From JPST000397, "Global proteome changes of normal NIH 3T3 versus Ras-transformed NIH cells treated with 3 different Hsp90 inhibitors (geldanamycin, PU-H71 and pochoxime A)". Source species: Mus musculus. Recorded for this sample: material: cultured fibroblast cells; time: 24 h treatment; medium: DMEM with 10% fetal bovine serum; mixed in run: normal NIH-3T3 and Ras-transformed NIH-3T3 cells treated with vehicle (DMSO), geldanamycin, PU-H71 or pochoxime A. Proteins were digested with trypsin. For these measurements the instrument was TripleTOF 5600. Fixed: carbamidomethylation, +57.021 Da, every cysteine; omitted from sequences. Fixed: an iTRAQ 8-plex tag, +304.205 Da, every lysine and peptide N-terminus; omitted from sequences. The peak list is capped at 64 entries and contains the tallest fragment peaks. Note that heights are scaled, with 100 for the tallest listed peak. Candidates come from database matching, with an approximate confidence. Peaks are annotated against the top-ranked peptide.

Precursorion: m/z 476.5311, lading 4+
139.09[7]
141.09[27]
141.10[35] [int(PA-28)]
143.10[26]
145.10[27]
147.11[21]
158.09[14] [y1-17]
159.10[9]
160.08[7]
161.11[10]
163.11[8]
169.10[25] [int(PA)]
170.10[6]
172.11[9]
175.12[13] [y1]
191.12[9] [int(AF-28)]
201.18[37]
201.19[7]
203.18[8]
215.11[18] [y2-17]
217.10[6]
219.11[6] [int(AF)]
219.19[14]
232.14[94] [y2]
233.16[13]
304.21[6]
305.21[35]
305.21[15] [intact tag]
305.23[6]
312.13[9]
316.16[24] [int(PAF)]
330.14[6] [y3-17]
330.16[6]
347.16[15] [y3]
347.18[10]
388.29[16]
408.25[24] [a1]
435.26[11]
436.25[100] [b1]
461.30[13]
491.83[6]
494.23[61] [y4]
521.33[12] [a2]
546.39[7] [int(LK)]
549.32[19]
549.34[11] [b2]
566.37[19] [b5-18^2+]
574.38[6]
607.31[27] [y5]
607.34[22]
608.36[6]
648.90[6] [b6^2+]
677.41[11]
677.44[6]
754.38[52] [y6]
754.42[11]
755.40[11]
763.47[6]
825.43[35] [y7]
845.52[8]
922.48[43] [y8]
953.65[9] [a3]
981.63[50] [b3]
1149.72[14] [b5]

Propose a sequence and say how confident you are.
MLKPAFIFDGR (99%)

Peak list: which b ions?
b1, b2, b3, b5 and b6.

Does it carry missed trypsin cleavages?
No.